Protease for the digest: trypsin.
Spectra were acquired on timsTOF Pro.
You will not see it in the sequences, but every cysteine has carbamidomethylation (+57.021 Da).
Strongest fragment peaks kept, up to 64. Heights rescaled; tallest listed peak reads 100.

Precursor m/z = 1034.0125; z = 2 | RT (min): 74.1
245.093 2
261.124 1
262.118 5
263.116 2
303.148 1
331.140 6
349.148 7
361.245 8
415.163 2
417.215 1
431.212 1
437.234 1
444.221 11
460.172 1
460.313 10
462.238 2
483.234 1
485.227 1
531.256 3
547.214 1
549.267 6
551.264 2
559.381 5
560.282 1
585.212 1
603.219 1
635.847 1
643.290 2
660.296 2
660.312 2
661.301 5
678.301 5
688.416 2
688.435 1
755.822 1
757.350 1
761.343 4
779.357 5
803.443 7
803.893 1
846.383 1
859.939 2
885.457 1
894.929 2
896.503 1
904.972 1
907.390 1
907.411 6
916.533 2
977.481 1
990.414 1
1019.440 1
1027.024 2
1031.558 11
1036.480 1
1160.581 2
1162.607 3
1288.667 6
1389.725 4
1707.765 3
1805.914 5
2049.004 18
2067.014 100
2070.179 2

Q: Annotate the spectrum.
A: 361.245 = y3, 460.313 = y4, 559.381 = y5, 688.416 = y6, 803.443 = y7, 916.533 = y8, 1031.558 = y9, 1288.667 = y11, 1389.725 = y12, 859.939 = y15++, 1805.914 = y16, 262.118 = b2, 349.148 = b3, 462.238 = b4, 549.267 = b5, 678.301 = b6, 779.357 = b7, 907.411 = b8, 894.929 = y16-NH3++, 245.093 = b2-NH3, 331.140 = b3-H2O, 444.221 = b4-H2O, 531.256 = b5-H2O, 660.296 = b6-H2O, 761.343 = b7-H2O, 1019.440 = b9-NH3, 2067.014 = precursor, 431.212 = int LSET

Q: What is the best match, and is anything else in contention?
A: NFSLSETQEDLDEVVITK (99%)

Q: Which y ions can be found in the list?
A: y3, y4, y5, y6, y7, y8, y9, y11, y12, y15 and y16.